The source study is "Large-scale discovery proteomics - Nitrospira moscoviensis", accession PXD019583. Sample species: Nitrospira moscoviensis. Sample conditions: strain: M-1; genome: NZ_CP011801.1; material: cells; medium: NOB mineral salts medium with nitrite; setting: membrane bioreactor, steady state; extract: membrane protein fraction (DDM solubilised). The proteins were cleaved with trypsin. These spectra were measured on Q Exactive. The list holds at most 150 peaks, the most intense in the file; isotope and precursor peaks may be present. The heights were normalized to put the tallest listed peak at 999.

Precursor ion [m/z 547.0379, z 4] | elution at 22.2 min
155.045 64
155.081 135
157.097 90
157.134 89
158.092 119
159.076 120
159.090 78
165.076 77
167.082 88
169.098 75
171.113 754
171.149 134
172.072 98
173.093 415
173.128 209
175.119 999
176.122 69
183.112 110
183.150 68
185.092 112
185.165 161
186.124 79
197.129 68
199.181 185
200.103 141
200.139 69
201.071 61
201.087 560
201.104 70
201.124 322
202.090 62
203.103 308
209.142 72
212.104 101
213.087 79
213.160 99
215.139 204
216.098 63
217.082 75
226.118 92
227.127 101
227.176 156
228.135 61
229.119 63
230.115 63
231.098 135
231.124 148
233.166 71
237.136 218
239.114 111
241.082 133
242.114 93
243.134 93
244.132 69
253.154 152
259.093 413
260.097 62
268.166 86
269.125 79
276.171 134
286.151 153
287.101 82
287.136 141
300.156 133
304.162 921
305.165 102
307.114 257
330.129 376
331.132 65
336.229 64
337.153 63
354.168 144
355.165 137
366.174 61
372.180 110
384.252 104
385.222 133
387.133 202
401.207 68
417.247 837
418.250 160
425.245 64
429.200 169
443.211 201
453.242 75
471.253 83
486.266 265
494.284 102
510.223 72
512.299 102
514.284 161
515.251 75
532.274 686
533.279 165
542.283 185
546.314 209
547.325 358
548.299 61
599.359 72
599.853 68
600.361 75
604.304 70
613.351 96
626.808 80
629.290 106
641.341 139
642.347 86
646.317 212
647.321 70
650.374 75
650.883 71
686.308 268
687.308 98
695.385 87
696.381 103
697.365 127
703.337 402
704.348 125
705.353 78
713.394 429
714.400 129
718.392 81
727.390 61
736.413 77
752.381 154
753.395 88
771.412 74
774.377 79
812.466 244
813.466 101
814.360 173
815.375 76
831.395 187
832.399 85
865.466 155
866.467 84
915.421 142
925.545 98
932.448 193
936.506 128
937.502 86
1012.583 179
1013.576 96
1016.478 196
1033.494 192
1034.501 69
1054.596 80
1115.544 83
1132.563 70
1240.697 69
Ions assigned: 175.119 -> y1 +R, 304.162 -> y2 +E, 417.247 -> y3 +L, 532.274 -> y4 +D, 646.317 -> y5 +N, 703.337 -> y6 +G, 774.377 -> y7 +A, 831.395 -> y8 +G, 932.448 -> y9 +T, 1033.494 -> y10 +T, 1132.563 -> y11 +V, 171.113 -> b2 +VA, 300.156 -> b3 +E, 429.200 -> b4 +E, 542.283 -> b5 +L, 471.253 -> b13³⁺, 158.092 -> y1-NH3, 286.151 -> y2-H2O, 287.136 -> y2-NH3, 515.251 -> y4-NH3, 629.290 -> y5-NH3, 686.308 -> y6-NH3, 915.421 -> y9-NH3, 1115.544 -> y11-NH3, 626.808 -> y12-NH3²⁺, 514.284 -> a5, 159.076 -> int TG, 172.072 -> int GN, 173.093 -> int AE-CO, 173.128 -> int VT-CO, 183.112 -> int VT-H2O, 185.092 -> int TT-H2O, 185.165 -> int LV-CO, 201.087 -> int AE, 201.124 -> int VT, 203.103 -> int TT, 209.142 -> int HV-CO, 212.104 -> int TGA-H2O, 213.160 -> int LV, 215.139 -> int EL-CO, 229.119 -> int DL, 230.115 -> int TGA, 231.098 -> int EE-CO, 237.136 -> int HV, 241.082 -> int EE-H2O, 243.134 -> int EL, 259.093 -> int EE, 276.171 -> int FK, 287.101 -> int GND, 330.129 -> int AEE, 354.168 -> int EEL-H2O, 372.180 -> int EEL, 512.299 -> int VFKH, 176.122 -> y1 isotope, 202.090 -> int AE isotope, 260.097 -> int EE isotope, 305.165 -> y2 isotope, 331.132 -> int AEE isotope, 418.250 -> y3 isotope, 533.279 -> y4 isotope, 647.321 -> y5 isotope, 687.308 -> y6-NH3 isotope, 832.399 -> y8 isotope, 1034.501 -> y10 isotope
Possible peptides:
1. VAEELVFKHVTTGAGNDLER [99%]
Calculated mass: 2184.1175 Da
Mass error: +2.3 ppm
Intensity explained: 58%
Protein match: ATP-dependent zinc metalloprotease FtsH (ftsH, A0A0K2GB75)
Protein positions: 476-495
Neutral mass: 2184.122 Da
Order not shown by the fragments: V1-A2, V6-H9